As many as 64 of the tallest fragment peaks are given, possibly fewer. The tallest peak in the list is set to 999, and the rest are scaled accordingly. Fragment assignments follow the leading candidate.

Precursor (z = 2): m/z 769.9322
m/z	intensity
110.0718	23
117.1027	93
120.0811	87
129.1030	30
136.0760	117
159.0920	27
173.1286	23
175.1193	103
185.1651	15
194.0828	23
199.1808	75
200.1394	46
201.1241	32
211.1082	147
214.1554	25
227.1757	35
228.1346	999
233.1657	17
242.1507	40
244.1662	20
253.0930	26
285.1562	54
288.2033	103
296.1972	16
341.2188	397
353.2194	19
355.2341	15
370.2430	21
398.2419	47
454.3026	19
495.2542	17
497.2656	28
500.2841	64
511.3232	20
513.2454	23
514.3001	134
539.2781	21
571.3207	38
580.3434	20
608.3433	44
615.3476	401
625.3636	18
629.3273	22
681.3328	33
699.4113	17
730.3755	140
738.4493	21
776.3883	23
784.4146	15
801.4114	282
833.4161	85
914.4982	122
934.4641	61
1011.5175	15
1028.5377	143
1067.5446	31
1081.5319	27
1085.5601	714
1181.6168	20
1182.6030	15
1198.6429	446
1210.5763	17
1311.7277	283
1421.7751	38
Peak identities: 175.1193 y1; 199.1808 internal II-CO; 200.1394 a2; 211.1082 b2-NH3; 214.1554 internal QI-CO; 227.1757 internal II; 228.1346 b2; 242.1507 internal QI; 285.1562 internal IGN; 288.2033 y2; 341.2188 b3; 355.2341 internal QII; 398.2419 internal IIGN; 454.3026 b4; 511.3232 b5; 514.3001 y4; 608.3433 b6-NH3; 615.3476 y5; 625.3636 b6; 730.3755 y6; 738.4493 b7; 801.4114 y7; 914.4982 y8; 1011.5175 y9-NH3; 1028.5377 y9; 1067.5446 y10-H2O; 1085.5601 y10; 1181.6168 y11-NH3; 1198.6429 y11; 1311.7277 y12; 1421.7751 y13-H2O
Proposed peptides:
* VQIIGNLADTPELR, high, 99%
Calculated mass: 1537.8464 Da; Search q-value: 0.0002; Protein: Single-stranded DNA-binding protein (SMACR_02284, A0A8S8ZKF1); Location: 31-44

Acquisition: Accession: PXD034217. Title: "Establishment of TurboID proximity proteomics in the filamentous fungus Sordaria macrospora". Sample species: Sordaria macrospora. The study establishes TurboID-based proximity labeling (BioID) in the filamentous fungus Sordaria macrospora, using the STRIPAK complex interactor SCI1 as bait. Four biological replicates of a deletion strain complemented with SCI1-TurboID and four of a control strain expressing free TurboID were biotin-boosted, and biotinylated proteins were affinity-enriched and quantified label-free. Mycelium ground in liquid nitrogen, lysed, SDS-denatured; biotinylated proteins enriched on Strep-Tactin Sepharose, short SDS-PAGE, in-gel trypsin digest, C18 StageTips; nanoLC C18 50 cm, Q Exactive HF, HCD, label-free quantification (MaxQuant). Sample details: material: mycelium; medium: Sordaria Westergaard's medium with 50 nM biotin and 40 mg/L arginine; time: 4 days growth; treatment: biotin boost 10 µM, 30 min; extract: biotin affinity purification (Strep-Tactin). Digestion was done with trypsin. Measurements were performed with Q Exactive HF as the instrument. The peak lists were processed by MaxQuant, which moves fragments of known charge to their 1+ m/z.